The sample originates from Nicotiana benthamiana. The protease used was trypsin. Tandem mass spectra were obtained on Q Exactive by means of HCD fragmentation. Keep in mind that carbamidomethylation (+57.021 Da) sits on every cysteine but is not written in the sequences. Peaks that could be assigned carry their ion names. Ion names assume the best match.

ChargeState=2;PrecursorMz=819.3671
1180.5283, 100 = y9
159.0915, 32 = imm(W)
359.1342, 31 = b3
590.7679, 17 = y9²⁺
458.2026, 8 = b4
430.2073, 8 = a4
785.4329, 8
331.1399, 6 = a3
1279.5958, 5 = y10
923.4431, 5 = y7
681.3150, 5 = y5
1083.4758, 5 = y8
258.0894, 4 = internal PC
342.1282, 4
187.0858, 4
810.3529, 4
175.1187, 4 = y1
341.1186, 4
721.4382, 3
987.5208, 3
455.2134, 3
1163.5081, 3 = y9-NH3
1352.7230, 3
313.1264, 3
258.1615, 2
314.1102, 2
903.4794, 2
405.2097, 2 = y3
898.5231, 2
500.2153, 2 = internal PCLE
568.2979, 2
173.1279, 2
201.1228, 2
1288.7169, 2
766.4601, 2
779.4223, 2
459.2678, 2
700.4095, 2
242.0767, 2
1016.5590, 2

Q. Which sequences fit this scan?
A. {"N(+0.98)GWVPCLEFETER": "fairly high, 95%"}

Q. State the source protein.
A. Ribulose bisphosphate carboxylase small subunit, chloroplastic (LOC107771723, Q84QE5, Nicotiana tabacum), residues 93 to 105.

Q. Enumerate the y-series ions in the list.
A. y1, y3, y5, y7, y8, y9 and y10.

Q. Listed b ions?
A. b3 and b4.